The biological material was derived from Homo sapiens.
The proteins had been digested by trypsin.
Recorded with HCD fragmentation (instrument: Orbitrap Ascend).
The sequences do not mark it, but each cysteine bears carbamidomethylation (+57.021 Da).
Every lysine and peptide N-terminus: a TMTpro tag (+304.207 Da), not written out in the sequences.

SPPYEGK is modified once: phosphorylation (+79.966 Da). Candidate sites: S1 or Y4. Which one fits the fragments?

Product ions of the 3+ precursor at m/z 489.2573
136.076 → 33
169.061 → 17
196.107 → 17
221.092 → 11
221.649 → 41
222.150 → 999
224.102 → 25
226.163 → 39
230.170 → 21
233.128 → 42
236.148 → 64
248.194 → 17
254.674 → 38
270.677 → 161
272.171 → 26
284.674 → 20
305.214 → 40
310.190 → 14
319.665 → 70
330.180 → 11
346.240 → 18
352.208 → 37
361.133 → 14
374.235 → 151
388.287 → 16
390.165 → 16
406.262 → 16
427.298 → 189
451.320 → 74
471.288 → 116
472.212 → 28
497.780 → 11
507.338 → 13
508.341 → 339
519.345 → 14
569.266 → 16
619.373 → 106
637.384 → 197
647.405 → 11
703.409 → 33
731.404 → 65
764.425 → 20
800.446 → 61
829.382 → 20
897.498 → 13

The modification is on S1: S(ph)PPYEGK. Compatible with b1 at 472.212, b2 at 569.266 and y4 at 800.446: S1. Not compatible: Y4.

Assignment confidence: 99%
Fragment annotation:
| m/z | ion |
|---|---|
| 508.341 | y2 |
| 637.384 | y3 |
| 471.288 | b2-H3PO4 |
| 619.373 | y3-H2O |
| 451.320 | y1 |
| 731.404 | b4-H3PO4 |
| 800.446 | y4 |
| 305.214 | cleaved tag |
| 226.163 | y1^2 |
| 254.674 | y2^2 |
| 136.076 | imm. Y |
| 472.212 | b1 |
| 829.382 | b4 |
| 569.266 | b2 |
| 390.165 | int(PYE) |
| 310.190 | y3-H2O^2 |
| 897.498 | y5 |
| 497.780 | y6^2 |